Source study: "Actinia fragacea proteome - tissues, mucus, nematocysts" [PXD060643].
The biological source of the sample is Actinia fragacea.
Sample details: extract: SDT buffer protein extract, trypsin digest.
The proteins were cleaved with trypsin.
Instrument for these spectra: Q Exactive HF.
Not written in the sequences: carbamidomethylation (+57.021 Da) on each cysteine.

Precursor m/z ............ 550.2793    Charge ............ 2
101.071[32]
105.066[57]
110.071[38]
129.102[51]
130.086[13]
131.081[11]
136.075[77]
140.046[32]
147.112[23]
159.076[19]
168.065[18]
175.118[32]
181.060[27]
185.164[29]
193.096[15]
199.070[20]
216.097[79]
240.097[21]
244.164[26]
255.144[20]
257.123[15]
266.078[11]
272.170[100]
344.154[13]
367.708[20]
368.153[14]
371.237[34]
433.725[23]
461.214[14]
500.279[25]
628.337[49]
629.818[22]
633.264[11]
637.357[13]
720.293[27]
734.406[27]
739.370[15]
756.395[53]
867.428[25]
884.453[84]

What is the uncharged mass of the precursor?
1098.544 Da; that is (m/z − 1.00728) times 2.

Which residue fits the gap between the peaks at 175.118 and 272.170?
Measured gap 97.052 versus residue mass 97.053: a match to proline (P).

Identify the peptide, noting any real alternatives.
1. SQQQQEVPR (0.99)

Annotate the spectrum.
272.170 -> y2, 884.453 -> y7, 216.097 -> b2, 756.395 -> y6, 628.337 -> y5, 371.237 -> y3, 101.071 -> Q immonium, 175.118 -> y1, 500.279 -> y4, 867.428 -> y7-NH3, 433.725 -> y7-H2O++, 255.144 -> y2-NH3, 199.070 -> b2-NH3, 739.370 -> y6-NH3, 257.123 -> internal-QQ, 344.154 -> b3

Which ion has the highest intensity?
You are looking at y2 at m/z 272.170, which corresponds to the last 2 residues (PR), charge 1+.